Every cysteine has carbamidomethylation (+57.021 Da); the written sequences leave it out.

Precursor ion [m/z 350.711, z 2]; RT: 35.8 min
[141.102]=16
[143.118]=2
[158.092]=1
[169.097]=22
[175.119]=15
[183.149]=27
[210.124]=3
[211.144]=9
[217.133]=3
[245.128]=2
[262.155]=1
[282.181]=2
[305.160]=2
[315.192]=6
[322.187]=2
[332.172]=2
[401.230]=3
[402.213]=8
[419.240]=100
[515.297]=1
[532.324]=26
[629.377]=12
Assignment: APIPFR
Confidence: 95%
Theoretical neutral mass: 699.4068 Da; Matched intensity: 97%; Bonds covered: 5 of 5; Neutral mass: 699.407 Da; Residues the ladder does not order: none
Explained peaks:
141.102 a2
158.092 y1-17
169.097 b2
175.119 y1
183.149 int PI-28
211.144 int PI
217.133 int PF-28
245.128 int PF
282.181 b3
305.160 y2-17
315.192 y5^2
322.187 y2
401.230 y3-18
402.213 y3-17
419.240 y3
515.297 y4-17
532.324 y4
629.377 y5

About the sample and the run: Organism: Homo sapiens. The proteins were cleaved with trypsin. The technique used to fragment the peptides was HCD.